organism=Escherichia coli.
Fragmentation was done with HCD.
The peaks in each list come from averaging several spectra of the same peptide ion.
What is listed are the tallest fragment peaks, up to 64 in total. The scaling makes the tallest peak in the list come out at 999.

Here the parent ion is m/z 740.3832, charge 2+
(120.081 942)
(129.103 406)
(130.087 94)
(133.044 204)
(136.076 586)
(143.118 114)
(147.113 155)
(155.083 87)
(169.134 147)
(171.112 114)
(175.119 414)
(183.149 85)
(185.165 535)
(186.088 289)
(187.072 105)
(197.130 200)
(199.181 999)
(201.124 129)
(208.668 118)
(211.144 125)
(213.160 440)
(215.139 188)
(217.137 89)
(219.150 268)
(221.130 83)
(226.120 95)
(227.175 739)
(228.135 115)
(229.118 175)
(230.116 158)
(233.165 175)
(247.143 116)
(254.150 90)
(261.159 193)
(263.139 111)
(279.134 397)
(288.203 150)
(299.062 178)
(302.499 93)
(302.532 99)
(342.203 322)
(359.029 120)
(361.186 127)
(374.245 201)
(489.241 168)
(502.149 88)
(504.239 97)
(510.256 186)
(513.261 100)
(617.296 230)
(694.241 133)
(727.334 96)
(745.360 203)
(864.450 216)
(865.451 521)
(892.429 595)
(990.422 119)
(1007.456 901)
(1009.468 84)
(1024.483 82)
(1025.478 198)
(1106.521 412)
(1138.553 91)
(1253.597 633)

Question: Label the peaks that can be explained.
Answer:
120.081: imm(F)
175.119: y1
186.088: internal QG
187.072: internal GE
199.181: a2
219.150: internal FV-CO
227.175: b2
233.165: internal IF-CO
247.143: internal FV
261.159: internal IF
361.186: y3
374.245: b3
489.241: y4
504.239: y8²⁺
617.296: y5
745.360: y6
892.429: y7
990.422: y8-NH3
1007.456: y8
1106.521: y9
1253.597: y10

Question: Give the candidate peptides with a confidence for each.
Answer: IIFVDFQQQGER - almost certain, 99%

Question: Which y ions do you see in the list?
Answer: y1, y3, y4, y5, y6, y7, y8, y9 and y10.

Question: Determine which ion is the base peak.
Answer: For m/z 199.181, the assignment is a2: the first 2 residues (II), charge 1+, minus CO.

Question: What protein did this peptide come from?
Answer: Probable 9-O-acetyl-N-acetylneuraminic acid deacetylase (nanS, P39370), residues 254 to 265.

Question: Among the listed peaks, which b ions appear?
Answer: b2 and b3.